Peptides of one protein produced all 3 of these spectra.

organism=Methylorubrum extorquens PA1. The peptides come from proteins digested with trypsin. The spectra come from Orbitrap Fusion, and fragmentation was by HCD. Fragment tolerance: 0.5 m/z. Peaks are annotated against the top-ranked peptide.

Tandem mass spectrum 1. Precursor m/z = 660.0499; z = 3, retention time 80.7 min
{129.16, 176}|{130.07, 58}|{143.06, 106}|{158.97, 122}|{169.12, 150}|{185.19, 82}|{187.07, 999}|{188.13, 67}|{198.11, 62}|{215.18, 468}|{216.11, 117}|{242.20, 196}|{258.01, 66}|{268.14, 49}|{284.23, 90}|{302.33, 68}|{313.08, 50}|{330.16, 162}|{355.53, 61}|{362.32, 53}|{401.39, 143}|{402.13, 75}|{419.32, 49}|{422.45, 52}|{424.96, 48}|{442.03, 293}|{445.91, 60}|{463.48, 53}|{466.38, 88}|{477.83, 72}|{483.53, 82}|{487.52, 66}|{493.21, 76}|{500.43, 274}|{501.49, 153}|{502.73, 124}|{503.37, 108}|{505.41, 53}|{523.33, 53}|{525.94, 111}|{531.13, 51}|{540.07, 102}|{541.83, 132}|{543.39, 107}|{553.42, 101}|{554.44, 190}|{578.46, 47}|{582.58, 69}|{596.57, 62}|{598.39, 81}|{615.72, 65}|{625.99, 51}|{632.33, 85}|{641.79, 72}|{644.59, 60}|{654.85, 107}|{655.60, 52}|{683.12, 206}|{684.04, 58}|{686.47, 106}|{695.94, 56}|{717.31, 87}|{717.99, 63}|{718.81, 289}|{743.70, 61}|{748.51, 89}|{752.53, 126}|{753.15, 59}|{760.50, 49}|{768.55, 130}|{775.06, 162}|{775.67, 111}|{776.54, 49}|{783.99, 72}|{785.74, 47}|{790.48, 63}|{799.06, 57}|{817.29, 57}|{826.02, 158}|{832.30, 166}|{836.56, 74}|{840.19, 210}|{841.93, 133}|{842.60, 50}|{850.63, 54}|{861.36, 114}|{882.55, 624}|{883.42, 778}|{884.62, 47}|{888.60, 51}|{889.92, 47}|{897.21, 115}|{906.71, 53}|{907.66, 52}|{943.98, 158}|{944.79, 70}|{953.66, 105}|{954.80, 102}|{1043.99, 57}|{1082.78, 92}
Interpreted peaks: 401.39 = y3+, 500.43 = y4+, 686.47 = y6+, 882.55 = y8+, 442.03 = y8++, 953.66 = y9+, 718.81 = y14++, 775.06 = y15++, 215.18 = b2+, 302.33 = b3+, 543.39 = b5+, 768.55 = y7-NH3+, 284.23 = b3-H2O+, 540.07 = b11-H2O++, 187.07 = a2+
Proposed peptide: TLSQLAGLLKAPVADVPER
Confidence in the match: 99%

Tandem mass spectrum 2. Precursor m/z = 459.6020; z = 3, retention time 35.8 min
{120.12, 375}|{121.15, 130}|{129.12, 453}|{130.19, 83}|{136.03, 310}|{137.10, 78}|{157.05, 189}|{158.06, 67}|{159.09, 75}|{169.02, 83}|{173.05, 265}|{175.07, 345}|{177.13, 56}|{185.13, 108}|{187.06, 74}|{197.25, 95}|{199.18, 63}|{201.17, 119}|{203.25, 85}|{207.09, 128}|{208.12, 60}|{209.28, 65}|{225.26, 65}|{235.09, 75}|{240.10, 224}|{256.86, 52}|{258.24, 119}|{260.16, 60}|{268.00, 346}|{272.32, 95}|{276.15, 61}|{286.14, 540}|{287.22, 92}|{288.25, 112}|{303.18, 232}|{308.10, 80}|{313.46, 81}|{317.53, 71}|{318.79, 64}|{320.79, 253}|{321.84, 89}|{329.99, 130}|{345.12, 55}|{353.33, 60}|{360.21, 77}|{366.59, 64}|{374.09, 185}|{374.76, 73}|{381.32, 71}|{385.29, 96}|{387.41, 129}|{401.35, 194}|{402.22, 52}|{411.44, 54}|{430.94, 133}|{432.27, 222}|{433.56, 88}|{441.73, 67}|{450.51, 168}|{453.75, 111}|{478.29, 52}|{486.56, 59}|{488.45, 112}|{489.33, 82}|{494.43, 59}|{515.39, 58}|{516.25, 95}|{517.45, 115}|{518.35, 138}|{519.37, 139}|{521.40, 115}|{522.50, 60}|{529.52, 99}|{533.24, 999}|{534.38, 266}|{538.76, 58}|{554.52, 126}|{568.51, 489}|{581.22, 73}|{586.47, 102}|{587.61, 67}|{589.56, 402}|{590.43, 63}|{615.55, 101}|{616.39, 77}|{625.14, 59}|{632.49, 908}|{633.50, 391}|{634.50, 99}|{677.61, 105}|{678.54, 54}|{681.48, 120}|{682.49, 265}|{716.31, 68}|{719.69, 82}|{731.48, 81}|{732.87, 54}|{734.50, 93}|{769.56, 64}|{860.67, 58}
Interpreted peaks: 175.07 = y1+, 288.25 = y2+, 401.35 = y3+, 529.52 = y4+, 387.41 = y6++, 430.94 = y7++, 533.24 = y9++, 568.51 = y10++, 517.45 = b5+, 360.21 = b7++, 157.05 = y1-H2O+ or b3++, 453.75 = precursor-H2O+++, 120.12 = imm. F, 402.22 = y3+ 13C
Proposed peptide: KIAGFSDEKIIR
Confidence in the match: 99%

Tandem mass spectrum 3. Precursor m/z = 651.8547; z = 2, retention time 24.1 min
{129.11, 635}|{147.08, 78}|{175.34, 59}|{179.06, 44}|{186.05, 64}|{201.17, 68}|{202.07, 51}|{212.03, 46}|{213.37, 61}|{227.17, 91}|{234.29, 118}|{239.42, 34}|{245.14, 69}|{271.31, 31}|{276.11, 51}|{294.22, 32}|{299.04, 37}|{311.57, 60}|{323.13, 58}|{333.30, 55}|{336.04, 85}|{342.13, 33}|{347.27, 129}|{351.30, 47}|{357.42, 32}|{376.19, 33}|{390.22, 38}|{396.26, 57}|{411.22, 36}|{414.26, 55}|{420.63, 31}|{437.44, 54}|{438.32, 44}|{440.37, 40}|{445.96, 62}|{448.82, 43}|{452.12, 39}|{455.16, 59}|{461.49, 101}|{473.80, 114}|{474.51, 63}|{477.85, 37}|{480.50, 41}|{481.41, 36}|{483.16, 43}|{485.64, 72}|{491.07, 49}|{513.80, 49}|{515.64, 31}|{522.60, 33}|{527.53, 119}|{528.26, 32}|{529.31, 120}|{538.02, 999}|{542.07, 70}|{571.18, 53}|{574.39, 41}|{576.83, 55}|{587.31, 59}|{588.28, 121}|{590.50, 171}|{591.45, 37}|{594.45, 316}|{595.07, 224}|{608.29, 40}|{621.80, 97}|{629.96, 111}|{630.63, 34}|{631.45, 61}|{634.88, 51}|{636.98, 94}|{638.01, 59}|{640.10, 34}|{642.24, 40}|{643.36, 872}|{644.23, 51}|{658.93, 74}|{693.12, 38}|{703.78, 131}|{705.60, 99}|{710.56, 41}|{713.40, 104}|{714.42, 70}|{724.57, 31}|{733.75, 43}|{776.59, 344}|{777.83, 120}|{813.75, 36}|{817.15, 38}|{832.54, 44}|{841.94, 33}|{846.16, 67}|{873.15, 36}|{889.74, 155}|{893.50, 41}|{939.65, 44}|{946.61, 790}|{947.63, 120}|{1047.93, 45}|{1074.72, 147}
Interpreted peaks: 175.34 = y1+, 461.49 = y4+, 590.50 = y5+, 705.60 = y6+, 776.59 = y7+, 889.74 = y8+, 946.61 = y9+, 473.80 = y9++, 1074.72 = y10+, 538.02 = y10++, 594.45 = y11++, 357.42 = b3+, 527.53 = b5+, 591.45 = y5+ 13C, 947.63 = y9+ 13C
Proposed peptide: DLKGLADEGKTR
Confidence in the match: 99%

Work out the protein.
Alanine--tRNA ligase (alaS, A9W5Y4).

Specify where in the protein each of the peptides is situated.
KIAGFSDEKIIR (142-153), TLSQLAGLLKAPVADVPER (728-746), DLKGLADEGKTR (800-811).

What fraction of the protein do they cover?
Coverage 5% (43/891 residues).